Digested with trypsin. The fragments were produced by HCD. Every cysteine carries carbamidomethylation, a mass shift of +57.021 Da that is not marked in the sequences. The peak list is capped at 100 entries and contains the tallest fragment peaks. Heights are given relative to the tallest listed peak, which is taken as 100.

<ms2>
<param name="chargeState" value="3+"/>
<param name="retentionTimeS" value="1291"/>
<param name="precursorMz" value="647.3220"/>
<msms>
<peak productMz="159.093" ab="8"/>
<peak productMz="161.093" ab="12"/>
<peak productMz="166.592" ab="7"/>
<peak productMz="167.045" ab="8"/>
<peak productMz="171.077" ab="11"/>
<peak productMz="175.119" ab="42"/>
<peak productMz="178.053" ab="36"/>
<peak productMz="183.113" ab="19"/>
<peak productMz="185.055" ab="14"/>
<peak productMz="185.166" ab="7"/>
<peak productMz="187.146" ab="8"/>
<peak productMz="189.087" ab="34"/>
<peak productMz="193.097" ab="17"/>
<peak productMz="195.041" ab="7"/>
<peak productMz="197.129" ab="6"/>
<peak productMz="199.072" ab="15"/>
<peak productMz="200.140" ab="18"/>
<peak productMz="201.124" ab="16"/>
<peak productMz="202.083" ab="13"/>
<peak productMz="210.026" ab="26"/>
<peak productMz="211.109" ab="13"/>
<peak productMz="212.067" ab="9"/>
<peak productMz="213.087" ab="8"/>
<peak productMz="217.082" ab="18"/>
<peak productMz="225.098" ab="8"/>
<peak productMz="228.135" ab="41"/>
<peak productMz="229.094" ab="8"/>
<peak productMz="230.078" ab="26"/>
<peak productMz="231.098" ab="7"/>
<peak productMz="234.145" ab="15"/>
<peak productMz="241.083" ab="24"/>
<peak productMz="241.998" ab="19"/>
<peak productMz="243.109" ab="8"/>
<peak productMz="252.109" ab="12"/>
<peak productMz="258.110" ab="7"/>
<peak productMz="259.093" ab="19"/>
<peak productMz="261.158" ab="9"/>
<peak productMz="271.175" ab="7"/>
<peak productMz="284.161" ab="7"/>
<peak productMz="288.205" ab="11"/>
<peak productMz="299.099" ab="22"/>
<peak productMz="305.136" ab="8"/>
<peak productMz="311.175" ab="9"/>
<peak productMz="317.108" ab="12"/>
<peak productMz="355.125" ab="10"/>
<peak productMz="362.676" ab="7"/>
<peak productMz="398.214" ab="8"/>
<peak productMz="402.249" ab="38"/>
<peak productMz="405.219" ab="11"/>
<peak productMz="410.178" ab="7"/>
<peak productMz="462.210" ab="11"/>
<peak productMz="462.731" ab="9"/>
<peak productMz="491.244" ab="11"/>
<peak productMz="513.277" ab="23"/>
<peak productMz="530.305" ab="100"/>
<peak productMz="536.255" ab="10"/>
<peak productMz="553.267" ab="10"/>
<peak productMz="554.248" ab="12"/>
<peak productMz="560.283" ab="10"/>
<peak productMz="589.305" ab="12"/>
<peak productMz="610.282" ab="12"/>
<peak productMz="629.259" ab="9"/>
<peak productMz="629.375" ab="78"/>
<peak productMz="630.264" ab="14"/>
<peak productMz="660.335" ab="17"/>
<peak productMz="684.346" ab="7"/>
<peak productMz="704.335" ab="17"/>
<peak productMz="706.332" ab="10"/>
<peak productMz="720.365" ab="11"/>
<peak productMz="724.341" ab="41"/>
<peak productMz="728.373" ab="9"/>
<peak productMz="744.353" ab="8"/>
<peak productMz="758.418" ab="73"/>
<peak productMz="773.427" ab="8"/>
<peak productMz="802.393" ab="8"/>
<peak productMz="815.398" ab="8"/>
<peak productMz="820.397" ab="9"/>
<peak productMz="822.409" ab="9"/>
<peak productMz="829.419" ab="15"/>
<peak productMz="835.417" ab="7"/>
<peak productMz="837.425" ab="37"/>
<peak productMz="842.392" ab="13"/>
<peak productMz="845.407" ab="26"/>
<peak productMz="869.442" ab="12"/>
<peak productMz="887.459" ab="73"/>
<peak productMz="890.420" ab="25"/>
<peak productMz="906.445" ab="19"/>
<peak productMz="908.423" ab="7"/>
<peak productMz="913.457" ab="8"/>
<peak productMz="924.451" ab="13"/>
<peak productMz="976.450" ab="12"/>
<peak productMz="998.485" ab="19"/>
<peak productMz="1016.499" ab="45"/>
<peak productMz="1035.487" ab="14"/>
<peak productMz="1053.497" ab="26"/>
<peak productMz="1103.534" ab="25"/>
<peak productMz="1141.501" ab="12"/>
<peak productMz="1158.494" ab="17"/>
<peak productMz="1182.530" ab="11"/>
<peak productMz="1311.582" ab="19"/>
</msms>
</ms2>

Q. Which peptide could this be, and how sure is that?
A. STINHGNLSEEEVQNIR (prob. 99%)

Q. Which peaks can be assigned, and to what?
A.
175.119 y1
288.205 y2
402.249 y3
530.305 y4
629.375 y5
758.418 y6
887.459 y7
1016.499 y8
1103.534 y9
189.087 b2
553.267 b5
724.341 b7
362.676 b7^2
837.425 b8
924.451 b9
462.731 b9^2
1053.497 b10
1182.530 b11
1311.582 b12
271.175 y2-17
513.277 y4-17
869.442 y7-18
998.485 y8-18
171.077 b2-18
284.161 b3-18
536.255 b5-17
706.332 b7-18
820.397 b8-17
906.445 b9-18
1035.487 b10-18
161.093 a2
183.113 LS-18 internal
199.072 SE-18 internal
200.140 IN-28 internal
201.124 LS internal
217.082 SE internal
228.135 IN internal
231.098 EE-28 internal
241.083 EE-18 internal
243.109 QN internal
252.109 NH internal
259.093 EE internal